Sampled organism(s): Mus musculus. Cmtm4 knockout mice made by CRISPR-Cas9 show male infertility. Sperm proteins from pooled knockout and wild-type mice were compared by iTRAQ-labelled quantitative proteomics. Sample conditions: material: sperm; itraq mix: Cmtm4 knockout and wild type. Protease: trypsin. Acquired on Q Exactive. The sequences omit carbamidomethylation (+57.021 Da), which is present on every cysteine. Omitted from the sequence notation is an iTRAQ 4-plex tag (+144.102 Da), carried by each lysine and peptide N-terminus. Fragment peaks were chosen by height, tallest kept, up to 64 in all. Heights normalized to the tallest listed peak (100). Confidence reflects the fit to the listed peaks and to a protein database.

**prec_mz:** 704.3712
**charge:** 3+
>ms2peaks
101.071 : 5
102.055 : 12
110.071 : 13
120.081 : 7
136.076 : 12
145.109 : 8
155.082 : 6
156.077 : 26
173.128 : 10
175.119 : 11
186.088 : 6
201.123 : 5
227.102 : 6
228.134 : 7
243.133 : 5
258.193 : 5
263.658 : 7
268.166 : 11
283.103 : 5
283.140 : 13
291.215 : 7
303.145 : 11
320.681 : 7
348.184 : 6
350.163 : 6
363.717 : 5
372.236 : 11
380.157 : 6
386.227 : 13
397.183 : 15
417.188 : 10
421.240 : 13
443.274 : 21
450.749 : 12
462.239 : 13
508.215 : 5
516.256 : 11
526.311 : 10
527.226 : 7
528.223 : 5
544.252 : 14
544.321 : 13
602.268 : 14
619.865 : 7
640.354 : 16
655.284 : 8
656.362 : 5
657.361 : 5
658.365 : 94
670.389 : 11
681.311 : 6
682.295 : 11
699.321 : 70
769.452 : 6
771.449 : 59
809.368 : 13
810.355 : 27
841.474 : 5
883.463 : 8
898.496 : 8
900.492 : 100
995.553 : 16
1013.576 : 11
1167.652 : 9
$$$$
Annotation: 101.071 = imm Q; 102.055 = imm E; 110.071 = imm H; 120.081 = imm F; 145.109 = intact tag; 155.082 = int(PG); 156.077 = y1+; 173.128 = int(TV-CO); 186.088 = int(NA); 201.123 = int(TV); 228.134 = int(NI); 243.133 = int(IE); 258.193 = b1+; 283.140 = int(QPG); 303.145 = y2+; 350.163 = y6++; 372.236 = b2+; 397.183 = int(PGQN); 417.188 = y3+; 443.274 = b3+; 526.311 = b4-H2O+; 528.223 = y4-NH3+; 544.252 = int(PGQNF); 544.321 = b4+; 602.268 = y5+; 640.354 = b5-H2O+; 658.365 = b5+; 682.295 = y6-NH3+; 699.321 = y6+; 771.449 = b6+; 810.355 = y7-NH3+; 883.463 = b7-NH3+; 900.492 = b7+; 1013.576 = b8+; 1167.652 = b10-H2O+
Matches:
* LNATNIELATVQPGQNFH 0.99
Modifications: only the fixed ones | Chemical formula: C90[13C]3H147N26[15N]O29 | Calculated mass: 2110.0929 Da | Mass error: -0.5 ppm | Intensity explained: 73% | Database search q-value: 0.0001 | Protein match: Proteasome subunit alpha type-5 (Psma5, Q9Z2U1) | Taxon: Mus musculus | Termini: one end was not made by the enzyme | Stretches of unproven order: A9-Q12, G14-Q15